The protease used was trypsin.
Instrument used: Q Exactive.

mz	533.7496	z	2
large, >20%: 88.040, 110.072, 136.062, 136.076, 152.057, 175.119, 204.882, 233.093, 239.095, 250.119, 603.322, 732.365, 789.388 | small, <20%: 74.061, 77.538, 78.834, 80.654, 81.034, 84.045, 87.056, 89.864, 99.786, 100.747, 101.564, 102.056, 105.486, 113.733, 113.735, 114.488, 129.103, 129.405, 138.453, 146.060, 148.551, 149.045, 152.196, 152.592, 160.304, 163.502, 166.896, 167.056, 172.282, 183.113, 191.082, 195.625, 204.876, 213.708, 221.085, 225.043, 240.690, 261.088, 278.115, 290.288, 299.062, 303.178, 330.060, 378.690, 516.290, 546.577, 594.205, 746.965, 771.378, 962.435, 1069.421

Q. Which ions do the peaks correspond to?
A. 175.119 is y1 +R | 303.178 is y2 +Q | 516.290 is y4 +NV | 603.322 is y5 +S | 732.365 is y6 +E | 789.388 is y7 +G | 278.115 is b2 +NY | 771.378 is y7-H2O | 261.088 is b2-NH3 | 87.056 is a1 | 250.119 is a2 | 84.045 is imm. E-H2O | 102.056 is imm. E | 136.076 is imm. Y

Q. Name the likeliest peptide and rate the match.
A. NYGESNVQR 99%

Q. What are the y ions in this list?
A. y1, y2, y4, y5, y6 and y7.

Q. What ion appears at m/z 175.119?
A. m/z 175.119 represents y1, namely the last residue (R), charge 1+.

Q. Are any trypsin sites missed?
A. None.